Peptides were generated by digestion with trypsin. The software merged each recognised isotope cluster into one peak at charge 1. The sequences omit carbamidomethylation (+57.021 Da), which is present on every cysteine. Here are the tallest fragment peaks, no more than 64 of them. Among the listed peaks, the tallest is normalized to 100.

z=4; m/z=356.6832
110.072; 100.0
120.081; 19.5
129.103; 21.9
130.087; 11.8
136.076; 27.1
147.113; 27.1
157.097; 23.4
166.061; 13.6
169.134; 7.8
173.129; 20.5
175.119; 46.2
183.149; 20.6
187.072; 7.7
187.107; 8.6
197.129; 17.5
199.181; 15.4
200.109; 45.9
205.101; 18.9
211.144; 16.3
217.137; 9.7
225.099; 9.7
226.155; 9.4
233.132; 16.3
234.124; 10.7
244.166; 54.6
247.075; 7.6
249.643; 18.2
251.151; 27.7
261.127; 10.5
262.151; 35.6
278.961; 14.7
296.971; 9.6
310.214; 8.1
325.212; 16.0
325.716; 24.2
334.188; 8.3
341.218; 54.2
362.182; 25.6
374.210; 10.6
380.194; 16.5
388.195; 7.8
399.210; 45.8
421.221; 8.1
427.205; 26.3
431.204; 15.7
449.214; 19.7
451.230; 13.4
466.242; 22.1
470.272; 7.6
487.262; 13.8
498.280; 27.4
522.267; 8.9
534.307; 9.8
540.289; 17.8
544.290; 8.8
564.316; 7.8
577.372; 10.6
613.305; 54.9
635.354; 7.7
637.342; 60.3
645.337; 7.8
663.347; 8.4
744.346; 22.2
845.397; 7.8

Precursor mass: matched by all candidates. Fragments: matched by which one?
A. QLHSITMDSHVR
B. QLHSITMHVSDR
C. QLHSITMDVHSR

The answer is C, QLHSITMDVHSR.

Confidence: 99%
What each peak is:
110.072,immonium H
613.305,y_5
175.119,y_1
200.109,y_3(2+)
399.210,y_3
262.151,y_2
498.280,y_4
362.182,b_3-NH3
744.346,y_6
466.242,b_4
449.214,b_4-NH3
249.643,y_4(2+)
663.347,b_6-NH3
388.195,b_10(3+)
845.397,y_7